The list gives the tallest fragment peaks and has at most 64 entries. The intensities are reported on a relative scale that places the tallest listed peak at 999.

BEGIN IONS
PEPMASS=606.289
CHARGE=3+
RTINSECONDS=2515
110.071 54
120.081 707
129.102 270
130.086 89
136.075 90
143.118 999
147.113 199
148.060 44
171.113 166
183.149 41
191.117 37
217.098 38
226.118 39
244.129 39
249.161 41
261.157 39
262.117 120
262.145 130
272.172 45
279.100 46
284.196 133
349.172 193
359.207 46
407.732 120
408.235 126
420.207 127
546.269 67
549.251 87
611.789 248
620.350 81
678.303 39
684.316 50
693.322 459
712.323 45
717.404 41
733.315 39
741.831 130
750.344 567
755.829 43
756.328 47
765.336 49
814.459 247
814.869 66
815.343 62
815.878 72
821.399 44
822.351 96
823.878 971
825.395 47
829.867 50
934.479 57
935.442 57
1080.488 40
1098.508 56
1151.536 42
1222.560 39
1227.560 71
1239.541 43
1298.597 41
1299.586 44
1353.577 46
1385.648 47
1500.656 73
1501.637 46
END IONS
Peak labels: 143.118 = a2, 823.878 = y14++, 120.081 = imm(F), 750.344 = y13++, 693.322 = y12++, 129.102 = y1-H2O, 611.789 = y11++, 147.113 = y1, 349.172 = y3, 171.113 = b2, 741.831 = y13-NH3++, 420.207 = y4, 262.117 = internal-FN, 822.351 = y8, 136.075 = imm(Y), 130.086 = y1-NH3, 549.251 = y5, 546.269 = y10++, 814.869 = y14-H2O++, 684.316 = y12-H2O++, 1385.648 = y12, 244.129 = y2-H2O
Suggested sequence: GIFNYMRLGSEEASDK
Match confidence: 0.99
Modifications: none
Molecular formula: C78H121N21O27S
Observed mass: 1815.845 Da

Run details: The sample: run type: standard. The spectra were recorded with HCD fragmentation. No biological sample was used; the peptides were synthesised.